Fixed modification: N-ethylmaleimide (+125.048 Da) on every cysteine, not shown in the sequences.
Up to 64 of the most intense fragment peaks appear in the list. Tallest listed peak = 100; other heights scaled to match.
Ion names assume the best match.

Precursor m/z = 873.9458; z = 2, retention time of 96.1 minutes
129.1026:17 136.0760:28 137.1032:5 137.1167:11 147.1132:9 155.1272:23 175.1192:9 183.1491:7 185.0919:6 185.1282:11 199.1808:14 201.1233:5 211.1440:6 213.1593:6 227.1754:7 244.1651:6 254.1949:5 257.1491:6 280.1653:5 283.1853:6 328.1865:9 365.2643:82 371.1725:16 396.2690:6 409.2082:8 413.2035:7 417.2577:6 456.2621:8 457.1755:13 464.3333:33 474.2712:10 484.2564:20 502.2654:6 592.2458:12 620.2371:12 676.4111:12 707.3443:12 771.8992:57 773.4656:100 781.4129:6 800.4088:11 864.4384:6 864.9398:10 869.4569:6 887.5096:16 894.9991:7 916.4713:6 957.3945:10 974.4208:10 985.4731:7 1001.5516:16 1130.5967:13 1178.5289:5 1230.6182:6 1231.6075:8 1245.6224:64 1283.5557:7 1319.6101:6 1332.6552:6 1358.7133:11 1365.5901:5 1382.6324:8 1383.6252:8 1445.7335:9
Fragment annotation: 137.12 = y1-H2O, 155.13 = y1, 183.15 = internal PI-CO, 185.09 = internal PS, 201.12 = internal SI, 211.14 = internal PI, 365.26 = y3, 371.17 = b4-H2O, 409.21 = internal PPDV, 413.20 = internal PSID, 464.33 = y4, 474.27 = a5, 484.26 = b5-H2O, 502.27 = b5, 676.41 = y6, 771.90 = y14²⁺, 773.47 = y7, 800.41 = y15²⁺, 864.94 = prec-H2O²⁺, 887.51 = y8, 957.39 = b9-NH3, 974.42 = b9, 1001.55 = y9, 1130.60 = y10, 1245.62 = y11, 1283.56 = b12, 1358.71 = y12, 1365.59 = b13-NH3, 1382.63 = b13, 1383.63 = b13+i, 1445.73 = y13
Candidate: FGPSIDENNPPDVPIK(+8.01), confident
Modified residues: a heavy SILAC label on K16; Theoretical neutral mass: 1745.8716 Da; Mass error: +3.1 ppm; Bonds covered: 13 of 15; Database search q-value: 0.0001; Protein: Putative tRNA pseudouridine synthase Pus10 (Pus10, Q9VPK7); Organism: Drosophila melanogaster; Order not fixed by the main ion series: P11-D12, P14-I15

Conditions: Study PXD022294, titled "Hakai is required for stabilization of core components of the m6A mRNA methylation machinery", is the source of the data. This sample is of Drosophila melanogaster origin. Enzyme used for proteolysis: trypsin. Instrument: Q Exactive Plus, HCD.